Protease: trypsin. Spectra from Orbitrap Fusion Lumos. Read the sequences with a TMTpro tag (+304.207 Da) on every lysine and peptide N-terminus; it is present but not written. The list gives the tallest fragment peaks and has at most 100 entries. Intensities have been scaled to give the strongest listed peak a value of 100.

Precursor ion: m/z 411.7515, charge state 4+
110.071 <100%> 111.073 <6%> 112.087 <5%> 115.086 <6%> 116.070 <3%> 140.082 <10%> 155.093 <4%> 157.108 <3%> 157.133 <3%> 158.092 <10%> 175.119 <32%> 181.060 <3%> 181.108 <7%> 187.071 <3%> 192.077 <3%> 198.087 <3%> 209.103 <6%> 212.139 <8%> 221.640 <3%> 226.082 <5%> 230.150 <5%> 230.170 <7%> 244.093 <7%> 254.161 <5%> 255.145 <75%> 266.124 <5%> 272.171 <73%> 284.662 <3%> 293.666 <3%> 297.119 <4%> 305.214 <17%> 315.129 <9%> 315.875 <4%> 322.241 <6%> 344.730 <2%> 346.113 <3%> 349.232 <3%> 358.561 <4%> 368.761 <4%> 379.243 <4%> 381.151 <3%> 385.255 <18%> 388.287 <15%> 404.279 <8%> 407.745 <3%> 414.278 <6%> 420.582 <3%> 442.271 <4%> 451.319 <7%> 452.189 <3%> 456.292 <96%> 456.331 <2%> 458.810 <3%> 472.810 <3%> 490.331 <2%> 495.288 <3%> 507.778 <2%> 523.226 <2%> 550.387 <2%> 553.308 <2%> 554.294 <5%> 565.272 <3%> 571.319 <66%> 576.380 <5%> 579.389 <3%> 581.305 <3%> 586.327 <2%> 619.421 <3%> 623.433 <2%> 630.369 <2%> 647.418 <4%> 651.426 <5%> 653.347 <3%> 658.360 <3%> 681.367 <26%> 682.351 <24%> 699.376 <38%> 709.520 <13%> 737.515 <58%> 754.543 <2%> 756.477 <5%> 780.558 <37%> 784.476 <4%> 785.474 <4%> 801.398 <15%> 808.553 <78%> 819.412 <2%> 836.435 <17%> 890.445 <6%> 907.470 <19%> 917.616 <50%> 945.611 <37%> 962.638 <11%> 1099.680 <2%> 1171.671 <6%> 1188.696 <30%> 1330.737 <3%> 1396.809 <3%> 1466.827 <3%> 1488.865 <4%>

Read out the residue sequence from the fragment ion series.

With a charge of 4+, the precursor at m/z 411.7515 amounts to 1642.977 Da as a neutral molecule.

y series, C-terminal residue first, counted from water plus a proton (19.018):
y1 175.119: +156.101 = R
y2 272.171: +97.052 = P
y3 385.255: +113.084 = L/I
y4 456.292: +71.037 = A
y5 571.319: +115.027 = D
y6 699.376: +128.057 = Q
y7 836.435: +137.059 = H
y8 907.470: +71.035 = A
Last y ion to MH+: 736.51 = K(+304.21) with the terminal +304.21

b series, reading in from the N-terminus, initial value a proton (1.007):
b1 737.515: +736.508 = K(+304.21) with the terminal +304.21
b2 808.553: +71.038 = A
b3 945.611: +137.058 = H
b5 1188.696: +243.085 = a gap, perhaps D + Q, or E + N, or G + W

The matched peptide is KAHQDALPR, calculated mass 1642.976 Da. Caveat: nothing in these steps tells L from I.

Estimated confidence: 0.99
Assigned peaks:
110.071 → imm(H)
456.292 → y4
808.553 → b2
255.145 → y2-NH3
272.171 → y2
571.319 → y5
737.515 → b1
917.616 → a3
699.376 → y6
945.611 → b3
780.558 → a2
175.119 → y1
1188.696 → b5
681.367 → y6-H2O
682.351 → y6-NH3
907.470 → y8
385.255 → y3
836.435 → y7
305.214 → cleaved tag
709.520 → a1
158.092 → y1-NH3
315.129 → internal-QDA
181.108 → internal-AH-CO
244.093 → internal-QD
890.445 → y8-NH3
209.103 → internal-AH
1171.671 → b5-NH3
254.161 → y2-H2O
554.294 → y5-NH3
266.124 → internal-HQ
112.087 → imm(R-NH3)
315.875 → b3+++
358.561 → b4+++
452.189 → internal-AHQD
420.582 → b6+++
381.151 → internal-HQD
157.108 → y1-H2O
187.071 → internal-DA
553.308 → y5-H2O
819.412 → y7-NH3
630.369 → b6++